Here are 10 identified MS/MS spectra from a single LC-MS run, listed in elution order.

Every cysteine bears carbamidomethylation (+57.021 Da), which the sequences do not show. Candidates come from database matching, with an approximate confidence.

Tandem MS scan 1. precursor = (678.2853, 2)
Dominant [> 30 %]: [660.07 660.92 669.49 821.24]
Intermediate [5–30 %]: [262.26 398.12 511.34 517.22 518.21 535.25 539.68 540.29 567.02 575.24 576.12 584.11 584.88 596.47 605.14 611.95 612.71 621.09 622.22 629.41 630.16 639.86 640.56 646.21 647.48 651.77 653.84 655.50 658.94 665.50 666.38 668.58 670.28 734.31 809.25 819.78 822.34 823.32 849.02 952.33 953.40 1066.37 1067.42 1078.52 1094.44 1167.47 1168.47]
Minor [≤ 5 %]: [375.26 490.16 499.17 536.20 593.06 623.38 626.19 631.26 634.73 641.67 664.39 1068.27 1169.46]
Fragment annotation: 375.26 = y3, 490.16 = y4, 517.22 = b5-18, 518.21 = b5-17, 535.25 = b5, 536.20 = b5 iso1, 575.24 = y10-18(2+), 584.11 = y10(2+), 605.14 = y5 or b6-17, 622.22 = b6, 623.38 = b6 iso1, 634.73 = y11(2+), 669.49 = precursor-18(2+), 734.31 = y6, 821.24 = y7, 822.34 = y7 iso1, 952.33 = y8, 953.40 = y8 iso1, 1066.37 = y9, 1067.42 = y9 iso1, 1094.44 = b10, 1167.47 = y10, 1168.47 = y10 iso1
Candidate: STTNMSEDDIDK
Probability: 99%
Modified residues: none | Bond coverage: 9 of 11 | Organism: Eubacterium limosum

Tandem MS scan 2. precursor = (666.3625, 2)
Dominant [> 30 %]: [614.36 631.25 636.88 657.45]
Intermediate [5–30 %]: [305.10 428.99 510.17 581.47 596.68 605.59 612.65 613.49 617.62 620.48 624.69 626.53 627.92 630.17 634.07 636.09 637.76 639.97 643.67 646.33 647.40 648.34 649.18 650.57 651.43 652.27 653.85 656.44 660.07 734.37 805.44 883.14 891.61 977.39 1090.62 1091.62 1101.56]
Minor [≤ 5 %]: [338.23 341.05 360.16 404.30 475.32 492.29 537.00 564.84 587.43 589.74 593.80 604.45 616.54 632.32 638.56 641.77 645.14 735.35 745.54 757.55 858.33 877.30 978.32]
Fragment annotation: 305.10 = y3, 338.23 = b3-17, 404.30 = y4, 475.32 = y5, 510.17 = b5-17, 581.47 = b6-17, 647.40 = y7, 657.45 = precursor-18(2+), 734.37 = y8, 735.35 = y8 iso1, 805.44 = y9, 977.39 = y11, 978.32 = y11 iso1, 1090.62 = y12, 1091.62 = y12 iso1
Candidate: QIITAASDGAVASK
Probability: 99%
Modified residues: none | Bond coverage: 8 of 13

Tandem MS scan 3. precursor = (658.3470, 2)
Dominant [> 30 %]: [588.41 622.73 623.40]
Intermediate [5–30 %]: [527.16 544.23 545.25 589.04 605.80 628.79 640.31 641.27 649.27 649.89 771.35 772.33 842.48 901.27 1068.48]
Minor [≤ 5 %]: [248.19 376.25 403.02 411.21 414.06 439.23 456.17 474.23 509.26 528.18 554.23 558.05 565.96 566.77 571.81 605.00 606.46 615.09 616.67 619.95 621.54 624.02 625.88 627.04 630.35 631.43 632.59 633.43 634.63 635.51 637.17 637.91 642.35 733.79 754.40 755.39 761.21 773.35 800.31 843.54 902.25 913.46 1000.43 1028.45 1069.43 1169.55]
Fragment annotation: 376.25 = y3, 403.02 = b4, 456.17 = b5-18, 544.23 = y5, 545.25 = b6, 605.80 = y12-18(2+), 630.35 = a7, 640.31 = b7-18 or y6-18, 649.27 = precursor-18(2+), 771.35 = y7, 842.48 = y8, 843.54 = y8 iso1, 913.46 = y9, 1068.48 = b11, 1069.43 = b11 iso1, 1169.55 = b12
Candidate: SSIDAAINPAQTK
Probability: 99%
Modified residues: none | Bond coverage: 7 of 12 | Organism: Eubacterium limosum

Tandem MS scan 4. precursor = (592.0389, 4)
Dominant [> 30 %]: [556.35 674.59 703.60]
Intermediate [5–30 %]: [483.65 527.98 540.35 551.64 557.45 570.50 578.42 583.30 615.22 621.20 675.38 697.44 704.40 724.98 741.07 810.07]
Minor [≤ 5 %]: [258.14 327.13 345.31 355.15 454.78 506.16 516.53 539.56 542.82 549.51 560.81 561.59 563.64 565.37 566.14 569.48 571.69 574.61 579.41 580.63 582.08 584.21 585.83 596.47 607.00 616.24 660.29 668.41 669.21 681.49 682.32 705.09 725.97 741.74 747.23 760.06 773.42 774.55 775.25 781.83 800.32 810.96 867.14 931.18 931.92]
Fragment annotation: 258.14 = b3, 327.13 = b4-18, 345.31 = b4, 483.65 = y14(3+), 540.35 = y16(3+), 578.42 = y17(3+), 596.47 = y11(2+), 621.20 = y18(3+), 674.59 = y19(3+), 681.49 = y13(2+), 697.44 = y20-18(3+), 703.60 = y20(3+), 724.98 = y14(2+), 741.07 = y21(3+), 747.23 = b7, 774.55 = y15(2+), 800.32 = b8-18, 810.07 = y16(2+), 931.18 = y18(2+)
Candidate: SGLSCELAVSGLHGGHSGQEINR
Probability: 99%
Modified residues: only the fixed ones | Bond coverage: 10 of 22

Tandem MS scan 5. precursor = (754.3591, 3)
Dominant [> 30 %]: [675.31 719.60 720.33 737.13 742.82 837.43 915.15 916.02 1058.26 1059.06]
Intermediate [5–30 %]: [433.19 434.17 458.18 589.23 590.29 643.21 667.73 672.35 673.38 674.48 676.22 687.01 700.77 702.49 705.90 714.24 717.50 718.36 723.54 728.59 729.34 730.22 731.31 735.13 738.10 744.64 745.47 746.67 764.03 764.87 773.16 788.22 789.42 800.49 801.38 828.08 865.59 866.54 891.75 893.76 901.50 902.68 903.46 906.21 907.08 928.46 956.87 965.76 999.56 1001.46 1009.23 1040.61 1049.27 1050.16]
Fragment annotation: 433.19 = y4, 458.18 = b5, 589.23 = y6, 643.21 = b13(2+), 672.35 = b7, 687.01 = b14(2+), 717.50 = y7, 737.13 = b15(2+), 773.16 = b16(2+), 788.22 = y8, 800.49 = b8, 865.59 = b18(2+), 915.15 = b19(2+), 928.46 = b9, 965.76 = b20(2+), 999.56 = b10, 1058.26 = b22(2+)
Candidate: VGDSVTLQQAGDNSTAQGVTNAQ
Probability: 90%
Modified residues: none | Bond coverage: 14 of 22 | Organism: Eubacterium limosum

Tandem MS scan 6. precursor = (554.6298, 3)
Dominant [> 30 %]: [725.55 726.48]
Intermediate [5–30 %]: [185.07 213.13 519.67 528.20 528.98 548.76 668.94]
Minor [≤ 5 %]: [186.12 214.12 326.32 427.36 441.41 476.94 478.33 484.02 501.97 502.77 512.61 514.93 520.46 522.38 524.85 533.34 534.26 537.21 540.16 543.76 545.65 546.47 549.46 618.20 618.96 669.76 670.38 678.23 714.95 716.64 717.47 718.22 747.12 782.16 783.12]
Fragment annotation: 185.07 = a2, 213.13 = b2, 326.32 = b3, 484.02 = y12(3+), 548.76 = precursor-18(3+), 618.20 = y10(2+), 668.94 = y11(2+), 725.55 = y12(2+), 782.16 = y13(2+)
Candidate: VILTMPETMSVERR
Probability: 90%
Modified residues: none | Bond coverage: 4 of 13

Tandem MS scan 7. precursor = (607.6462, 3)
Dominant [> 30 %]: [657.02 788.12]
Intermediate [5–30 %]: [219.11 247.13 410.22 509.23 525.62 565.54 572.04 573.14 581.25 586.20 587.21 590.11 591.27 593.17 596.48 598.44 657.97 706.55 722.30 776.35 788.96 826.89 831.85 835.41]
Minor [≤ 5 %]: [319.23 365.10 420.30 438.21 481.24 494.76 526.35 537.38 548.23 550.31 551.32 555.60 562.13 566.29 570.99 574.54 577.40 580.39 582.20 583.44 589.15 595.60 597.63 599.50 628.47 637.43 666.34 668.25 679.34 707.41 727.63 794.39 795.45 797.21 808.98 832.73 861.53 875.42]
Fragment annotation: 219.11 = a2, 247.13 = b2, 410.22 = b3, 509.23 = b4, 548.23 = b5-18, 566.29 = b5, 572.04 = y10(2+), 581.25 = y5, 582.20 = y5 iso1, 628.47 = y11(2+), 657.02 = y12(2+), 706.55 = y13(2+), 776.35 = b7, 788.12 = y14(2+), 794.39 = b14(2+), 861.53 = y15(2+)
Candidate: VFYVGLPDHPDYALSK
Probability: 99%
Modified residues: none | Bond coverage: 9 of 15

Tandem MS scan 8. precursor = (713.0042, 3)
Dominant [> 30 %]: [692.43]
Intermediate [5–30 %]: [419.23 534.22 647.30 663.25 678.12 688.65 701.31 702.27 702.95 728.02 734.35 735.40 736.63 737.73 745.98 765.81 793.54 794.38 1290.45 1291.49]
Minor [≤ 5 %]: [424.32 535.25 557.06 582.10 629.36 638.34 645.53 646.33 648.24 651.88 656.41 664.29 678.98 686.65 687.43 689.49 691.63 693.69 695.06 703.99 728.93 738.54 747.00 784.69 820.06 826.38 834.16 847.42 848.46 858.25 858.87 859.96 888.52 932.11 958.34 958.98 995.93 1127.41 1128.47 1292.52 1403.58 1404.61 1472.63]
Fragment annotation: 419.23 = y5, 424.32 = y9(2+), 534.22 = y6, 535.25 = y6 iso1, 647.30 = y7, 648.24 = y7 iso1, 656.41 = y13(2+), 663.25 = b6, 664.29 = b6 iso1, 702.27 = b12(2+), 734.35 = y8, 735.40 = y8 iso1, 737.73 = y14(2+), 745.98 = b13(2+), 793.54 = b14-18(2+), 826.38 = b7, 847.42 = y9, 848.46 = y9 iso1, 859.96 = b15(2+), 1127.41 = b10, 1128.47 = b10 iso1, 1290.45 = b11, 1291.49 = b11 iso1, 1403.58 = b12, 1404.61 = b12 iso1, 1472.63 = b13-18
Candidate: VGTEYIYEGDYISLDGSAGK
Probability: 90%
Modified residues: none | Bond coverage: 8 of 19

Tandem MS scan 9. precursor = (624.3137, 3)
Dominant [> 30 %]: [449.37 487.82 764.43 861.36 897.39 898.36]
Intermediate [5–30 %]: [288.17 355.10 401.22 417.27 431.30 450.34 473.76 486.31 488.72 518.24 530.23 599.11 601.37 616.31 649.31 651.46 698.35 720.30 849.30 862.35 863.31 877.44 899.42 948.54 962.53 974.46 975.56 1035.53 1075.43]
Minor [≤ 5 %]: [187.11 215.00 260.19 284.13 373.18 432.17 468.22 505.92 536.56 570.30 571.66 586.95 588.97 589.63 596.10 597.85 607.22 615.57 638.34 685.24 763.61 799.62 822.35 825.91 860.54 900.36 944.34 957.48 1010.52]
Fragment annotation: 260.19 = y2, 431.30 = b7(2+), 449.37 = y7(2+), 487.82 = b8(2+), 505.92 = y8(2+), 570.30 = b5, 651.46 = y10(2+), 685.24 = y5, 698.35 = b6, 764.43 = y12(2+), 822.35 = y13(2+), 861.36 = b7, 862.35 = b7 iso1, 897.39 = y7, 898.36 = y7 iso1, 974.46 = b8, 975.56 = b8 iso1, 1010.52 = y8
Candidate: INDVQQYLPDYFDIK
Probability: 99%
Modified residues: none | Bond coverage: 8 of 14 | Organism: Eubacterium limosum

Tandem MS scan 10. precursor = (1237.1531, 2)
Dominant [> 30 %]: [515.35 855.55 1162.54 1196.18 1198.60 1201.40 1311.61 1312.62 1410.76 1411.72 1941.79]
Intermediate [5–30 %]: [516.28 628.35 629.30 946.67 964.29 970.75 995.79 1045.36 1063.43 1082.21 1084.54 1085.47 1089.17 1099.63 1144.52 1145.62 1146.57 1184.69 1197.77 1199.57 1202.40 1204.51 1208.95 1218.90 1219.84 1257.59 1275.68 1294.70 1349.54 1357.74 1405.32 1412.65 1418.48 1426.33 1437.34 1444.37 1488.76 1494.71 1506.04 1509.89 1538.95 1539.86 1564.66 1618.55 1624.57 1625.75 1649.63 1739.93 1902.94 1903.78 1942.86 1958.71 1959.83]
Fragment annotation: 515.35 = y4, 516.28 = y4 iso1, 628.35 = y5, 629.30 = y5 iso1, 855.55 = y7, 964.29 = b9, 970.75 = y8, 1045.36 = b10-18, 1063.43 = b10, 1084.54 = y9, 1085.47 = y9 iso1, 1144.52 = b11-18, 1162.54 = b11, 1198.60 = y10, 1199.57 = y10 iso1, 1201.40 = y21(2+), 1257.59 = b12-18, 1275.68 = b12, 1294.70 = y11-17, 1311.61 = y11, 1312.62 = y11 iso1, 1410.76 = y12, 1411.72 = y12 iso1, 1509.89 = y13, 1618.55 = b15, 1739.93 = y15, 1902.94 = y16, 1903.78 = y16 iso1, 1941.79 = b18-17, 1942.86 = b18-17 iso1
Candidate: AGEVITYDDVVLNNDNLIVQLR
Probability: 99%
Modified residues: none | Bond coverage: 12 of 21

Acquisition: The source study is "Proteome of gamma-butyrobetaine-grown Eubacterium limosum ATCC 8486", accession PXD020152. The sample material stems from Eubacterium limosum. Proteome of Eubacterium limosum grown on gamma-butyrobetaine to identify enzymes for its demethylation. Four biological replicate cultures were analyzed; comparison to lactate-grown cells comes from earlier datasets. Sample conditions: strain: ATCC 8486; genome: CP019962.1; material: cells; treatment: gamma-butyrobetaine as growth substrate; dose: 50 mM; medium: defined anaerobic low salt medium. For digestion, trypsin was used. Acquired on Orbitrap Fusion. The fragment scans are low resolution (about ±0.5 m/z).